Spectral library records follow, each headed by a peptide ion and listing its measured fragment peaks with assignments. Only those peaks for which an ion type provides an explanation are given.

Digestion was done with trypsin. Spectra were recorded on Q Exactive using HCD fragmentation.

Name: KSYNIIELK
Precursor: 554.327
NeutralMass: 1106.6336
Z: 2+
x: [979.550, 892.517, 848.451, 719.408, 606.329, 589.302, 502.325, 478.228, 476.215, 389.239, 371.230, 365.146, 260.197, 147.113, 136.076, 130.087, 129.103]
rel_int: [2242, 1037, 614, 590, 1361, 869, 1355, 1113, 717, 1036, 1257, 1516, 3242, 4414, 2607, 3770, 10000]
ion: ["y8", "y7", "b7", "b6", "b5", "b5-NH3", "y4", "internal SYNI", "b4-NH3", "y3", "y3-H2O", "internal SYN", "y2", "y1", "Y immonium", "y1-NH3", "y1-H2O"]
Conf.: 99%